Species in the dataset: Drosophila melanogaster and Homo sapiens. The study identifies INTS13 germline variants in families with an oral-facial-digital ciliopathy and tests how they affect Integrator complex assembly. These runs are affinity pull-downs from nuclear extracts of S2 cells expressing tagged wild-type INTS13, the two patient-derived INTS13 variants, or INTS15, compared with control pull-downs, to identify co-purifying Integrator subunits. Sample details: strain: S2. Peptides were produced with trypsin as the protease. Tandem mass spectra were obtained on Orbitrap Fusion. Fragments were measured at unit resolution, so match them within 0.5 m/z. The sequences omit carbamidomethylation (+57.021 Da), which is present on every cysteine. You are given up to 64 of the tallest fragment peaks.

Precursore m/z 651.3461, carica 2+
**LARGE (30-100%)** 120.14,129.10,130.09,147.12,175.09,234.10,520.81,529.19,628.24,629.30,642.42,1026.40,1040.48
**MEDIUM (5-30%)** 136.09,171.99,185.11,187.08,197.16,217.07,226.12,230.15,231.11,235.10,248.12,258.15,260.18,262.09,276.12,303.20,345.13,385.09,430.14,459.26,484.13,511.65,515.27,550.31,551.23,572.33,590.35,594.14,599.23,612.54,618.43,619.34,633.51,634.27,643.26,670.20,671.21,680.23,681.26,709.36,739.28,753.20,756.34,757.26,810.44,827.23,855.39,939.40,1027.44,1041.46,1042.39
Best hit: NFTETHLAQIK (prob. 0.99)
Modified residues: none; Precursor mass error: +0.1 ppm; Explained intensity: 37%; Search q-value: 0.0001; Protein: Double parked, isoform A (dup, Q7JVY2); Taxon: Drosophila melanogaster
Peaks accounted for: {"120.14": "imm(F)", "129.10": "y(1)-H2O", "147.12": "y(1)", "234.10": "a(2)", "260.18": "y(2)", "262.09": "b(2)", "345.13": "b(3)-H2O", "459.26": "y(4)", "520.81": "y(9)(2+)", "572.33": "y(5)", "642.42": "precursor-H2O(2+)", "709.36": "y(6)", "810.44": "y(7)", "939.40": "y(8)", "1040.48": "y(9)", "1041.46": "y(9) isotope", "1042.39": "b(9)"}